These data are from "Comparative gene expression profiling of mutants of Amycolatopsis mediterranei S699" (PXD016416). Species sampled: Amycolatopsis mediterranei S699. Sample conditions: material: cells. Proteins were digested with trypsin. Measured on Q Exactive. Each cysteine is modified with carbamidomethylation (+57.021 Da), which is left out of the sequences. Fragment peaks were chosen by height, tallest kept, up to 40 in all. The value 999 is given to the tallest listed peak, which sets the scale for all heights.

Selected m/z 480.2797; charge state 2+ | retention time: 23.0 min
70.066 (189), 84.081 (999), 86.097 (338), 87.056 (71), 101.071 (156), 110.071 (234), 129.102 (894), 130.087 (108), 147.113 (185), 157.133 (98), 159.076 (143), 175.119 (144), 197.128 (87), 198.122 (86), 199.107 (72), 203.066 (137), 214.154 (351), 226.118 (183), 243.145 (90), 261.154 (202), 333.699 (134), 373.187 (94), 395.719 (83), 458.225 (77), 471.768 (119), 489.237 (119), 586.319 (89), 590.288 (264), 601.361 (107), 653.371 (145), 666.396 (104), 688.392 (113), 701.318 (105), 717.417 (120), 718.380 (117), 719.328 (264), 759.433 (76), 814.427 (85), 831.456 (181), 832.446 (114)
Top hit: KNTELLNK [very high]
Modified residues: none
Molecular formula: C41H74N12O14
Calculated mass: 958.5447 Da
Intensity explained: 51%
Backbone bonds with an ion: 5 of 7
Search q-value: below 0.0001
Protein: ABC transporter substrate-binding protein (RAM_46500, A0A9R0P7Q8)
Protein positions: 220-227
Protein's organism: Amycolatopsis mediterranei
What each peak is: 84.081 -> imm. K-NH3, 86.097 -> imm. L/I, 87.056 -> imm. N, 129.102 -> y1-H2O, 130.087 -> y1-NH3, 147.113 -> y1, 226.118 -> b2-NH3, 243.145 -> b2, 261.154 -> y2, 458.225 -> internal NTEL, 471.768 -> p-NH3^2+, 586.319 -> b5, 717.417 -> y6, 814.427 -> y7-NH3, 831.456 -> y7